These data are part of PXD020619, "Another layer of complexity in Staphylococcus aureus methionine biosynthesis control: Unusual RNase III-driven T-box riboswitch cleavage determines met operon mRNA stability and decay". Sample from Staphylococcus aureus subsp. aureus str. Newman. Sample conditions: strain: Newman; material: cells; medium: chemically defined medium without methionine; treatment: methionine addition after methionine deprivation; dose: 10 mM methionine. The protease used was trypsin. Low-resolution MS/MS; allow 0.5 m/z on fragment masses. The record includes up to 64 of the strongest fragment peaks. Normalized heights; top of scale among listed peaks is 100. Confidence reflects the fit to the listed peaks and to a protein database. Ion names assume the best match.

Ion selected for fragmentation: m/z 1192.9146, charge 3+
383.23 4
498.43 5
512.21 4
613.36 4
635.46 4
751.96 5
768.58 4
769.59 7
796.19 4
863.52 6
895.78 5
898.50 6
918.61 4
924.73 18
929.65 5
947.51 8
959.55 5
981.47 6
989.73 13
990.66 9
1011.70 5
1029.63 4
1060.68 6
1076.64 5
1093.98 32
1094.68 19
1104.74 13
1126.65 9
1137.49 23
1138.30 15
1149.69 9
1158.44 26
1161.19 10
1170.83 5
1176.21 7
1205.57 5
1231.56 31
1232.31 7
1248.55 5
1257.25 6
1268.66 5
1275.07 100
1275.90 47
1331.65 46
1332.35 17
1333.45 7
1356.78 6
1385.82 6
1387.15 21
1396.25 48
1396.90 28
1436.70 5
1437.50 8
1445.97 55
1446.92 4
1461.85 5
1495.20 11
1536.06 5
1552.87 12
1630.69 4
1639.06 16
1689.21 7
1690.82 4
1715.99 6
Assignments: b8-H2O (769.59) | y17^2 (895.78) | b9-H2O (898.50) | y9 (918.61) | y10 (989.73) | y10 isotope (990.66) | b10-H2O (1011.70) | b10 (1029.63) | y21^2 (1093.98) | y11 (1104.74) | y33^3 (1126.65) | y22^2 (1137.49) | y24^2 (1231.56) | y25^2 (1275.07) | y26^2 (1331.65) | b27^2 or y27-H2O^2 (1387.15) | y14 (1461.85) | y29^2 (1495.20) | b34^2 (1715.99)
Peptide: LSTGDDVVELSSTSPEIGTVKEEVDANDVEGGSLK, 90%
PTMs: none | Chemical formula: C149H246N38O63 | Theoretical neutral mass: 3575.7214 Da | Mass error: +0.2 ppm | Bond coverage: 13 of 34 | Measured neutral mass: 3575.722 Da | Order not fixed by the main ion series: L1-S2, T3-D6, V7-E9, S12-T13, P15-G18, T19-K21, E22-V24, N27-L34